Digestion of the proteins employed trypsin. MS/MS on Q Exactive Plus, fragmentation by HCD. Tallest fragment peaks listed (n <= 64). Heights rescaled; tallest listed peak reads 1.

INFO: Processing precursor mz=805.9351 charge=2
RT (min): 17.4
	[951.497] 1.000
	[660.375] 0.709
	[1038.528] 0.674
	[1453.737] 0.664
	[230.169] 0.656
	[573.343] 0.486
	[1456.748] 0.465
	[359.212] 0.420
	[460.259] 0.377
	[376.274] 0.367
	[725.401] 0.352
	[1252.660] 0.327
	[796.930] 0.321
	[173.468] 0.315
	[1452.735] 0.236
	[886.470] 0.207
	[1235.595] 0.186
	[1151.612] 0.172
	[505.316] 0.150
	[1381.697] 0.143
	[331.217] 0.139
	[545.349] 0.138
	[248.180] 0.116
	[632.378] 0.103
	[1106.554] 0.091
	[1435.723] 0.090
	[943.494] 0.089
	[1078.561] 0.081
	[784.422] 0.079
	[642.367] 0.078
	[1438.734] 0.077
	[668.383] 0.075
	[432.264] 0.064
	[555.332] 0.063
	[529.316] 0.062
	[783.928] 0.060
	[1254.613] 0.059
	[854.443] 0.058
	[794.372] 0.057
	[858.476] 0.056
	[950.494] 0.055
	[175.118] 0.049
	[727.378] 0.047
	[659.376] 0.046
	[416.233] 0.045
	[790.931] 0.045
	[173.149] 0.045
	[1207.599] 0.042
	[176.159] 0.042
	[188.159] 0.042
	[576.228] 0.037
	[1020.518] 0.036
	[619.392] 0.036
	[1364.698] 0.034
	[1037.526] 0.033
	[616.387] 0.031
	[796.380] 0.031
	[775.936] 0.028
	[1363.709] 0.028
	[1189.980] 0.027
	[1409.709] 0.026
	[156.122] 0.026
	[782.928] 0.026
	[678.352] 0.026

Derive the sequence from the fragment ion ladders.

The 2+ precursor ion, m/z 805.9351, has neutral mass 1609.856 Da.

Reading from the C-terminal end, the y series starts at water plus a proton (19.018):
y1 376.274: +357.256 = K(+229.16)
y2 505.316: +129.042 = E
y3 668.383: +163.067 = Y
y4 725.401: +57.018 = G
y5 854.443: +129.042 = E
y6 951.497: +97.054 = P
y7 1038.528: +87.031 = S
y8 1151.612: +113.084 = L/I
y9 1252.660: +101.048 = T
Remainder from the last y ion to MH+: 358.20 = E with the terminal +229.16

b series read N-terminus first; origin at a proton (1.007):
b1 359.212: +358.205 = E with the terminal +229.16
b2 460.259: +101.047 = T
b3 573.343: +113.084 = L/I
b4 660.375: +87.032 = S
b6 886.470: +226.095 = tentatively E + P, order unknown
b7 943.494: +57.024 = G
b8 1106.554: +163.060 = Y
b9 1235.595: +129.041 = E
Taking water and the last b ion from MH+ leaves 357.26 = K(+229.16)

Match: (tmt)-ETLSPEGYEK(tmt), calculated mass 1609.860 Da. These steps cannot tell L from I.

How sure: 99%
What each peak is:
  230.169 cleaved tag
  331.217 a1
  359.212 b1
  376.274 y1
  432.264 a2
  460.259 b2
  505.316 y2
  545.349 a3
  555.332 b3-H2O
  573.343 b3
  576.228 int(PEGYE)
  632.378 a4
  642.367 b4-H2O
  660.375 b4
  668.383 y3
  725.401 y4
  796.930 p-H2O++
  854.443 y5
  858.476 a6
  886.470 b6
  943.494 b7
  951.497 y6
  1020.518 y7-H2O
  1038.528 y7
  1078.561 a8
  1106.554 b8
  1151.612 y8
  1207.599 a9
  1235.595 b9
  1252.660 y9